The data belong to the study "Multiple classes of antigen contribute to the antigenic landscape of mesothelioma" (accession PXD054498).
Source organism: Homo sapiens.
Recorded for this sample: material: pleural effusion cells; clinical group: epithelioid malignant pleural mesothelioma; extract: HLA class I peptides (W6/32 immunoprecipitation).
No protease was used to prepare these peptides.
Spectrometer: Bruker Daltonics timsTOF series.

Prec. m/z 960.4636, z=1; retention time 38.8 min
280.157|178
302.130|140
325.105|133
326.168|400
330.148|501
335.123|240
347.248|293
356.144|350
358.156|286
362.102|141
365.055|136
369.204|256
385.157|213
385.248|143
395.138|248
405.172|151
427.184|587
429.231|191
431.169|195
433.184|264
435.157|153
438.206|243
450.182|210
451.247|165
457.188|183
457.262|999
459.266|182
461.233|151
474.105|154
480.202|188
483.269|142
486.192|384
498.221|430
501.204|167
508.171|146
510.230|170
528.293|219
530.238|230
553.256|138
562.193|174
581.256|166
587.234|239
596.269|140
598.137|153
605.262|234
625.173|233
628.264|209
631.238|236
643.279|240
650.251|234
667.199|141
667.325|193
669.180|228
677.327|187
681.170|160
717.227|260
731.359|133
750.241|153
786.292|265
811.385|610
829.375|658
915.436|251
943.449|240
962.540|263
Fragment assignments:
457.262	y4
528.293	y5 +A
302.130	b3 +TEA
433.184	b4 +M
829.375	b8
486.192	b5-H2O
811.385	b8-H2O
405.172	a4
943.449	precursor-NH3
326.168	int(PDI)
Peptide matches:
1. TEAMAPDIL (confident, 99%)
Modified residues: none
Formula: C41H69N9O15S
Calculated mass: 959.4634 Da
Error: -7.4 ppm
Bonds covered: 4 of 8
Precursor neutral mass: 959.456 Da